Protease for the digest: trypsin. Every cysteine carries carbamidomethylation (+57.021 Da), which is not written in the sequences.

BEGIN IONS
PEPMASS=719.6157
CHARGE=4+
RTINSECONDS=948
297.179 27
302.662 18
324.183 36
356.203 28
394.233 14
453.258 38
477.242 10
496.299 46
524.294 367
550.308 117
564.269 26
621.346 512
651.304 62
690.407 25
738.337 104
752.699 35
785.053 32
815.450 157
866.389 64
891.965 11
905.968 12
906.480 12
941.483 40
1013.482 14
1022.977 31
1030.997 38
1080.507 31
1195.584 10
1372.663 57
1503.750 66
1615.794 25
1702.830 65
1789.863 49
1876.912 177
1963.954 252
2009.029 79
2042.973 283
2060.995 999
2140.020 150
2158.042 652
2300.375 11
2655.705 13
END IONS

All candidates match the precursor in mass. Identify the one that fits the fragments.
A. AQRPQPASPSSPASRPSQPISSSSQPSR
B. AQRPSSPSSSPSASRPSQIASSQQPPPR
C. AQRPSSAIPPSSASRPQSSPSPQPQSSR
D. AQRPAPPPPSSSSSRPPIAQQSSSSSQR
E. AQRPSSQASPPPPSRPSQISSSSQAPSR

Which one? D, AQRPAPPPPSSSSSRPPIAQQSSSSSQR. Series b and y, matched ions: 3 for A, 2 for B, 3 for C, 22 for D and 2 for E.

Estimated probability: 99%
Annotation: 302.662 [b6-NH3²⁺], 356.203 [b3], 453.258 [b4], 477.242 [y4], 496.299 [a5], 524.294 [b5], 564.269 [y5], 621.346 [b6], 651.304 [y6], 738.337 [y7], 815.450 [b8], 866.389 [y8], 905.968 [b18²⁺], 941.483 [b19²⁺], 1030.997 [y20²⁺], 1372.663 [y13], 1503.750 [b15], 1615.794 [y15], 1702.830 [y16], 1789.863 [y17], 1876.912 [y18], 1963.954 [y19], 2042.973 [y20-H2O], 2060.995 [y20], 2140.020 [y21-H2O], 2158.042 [y21]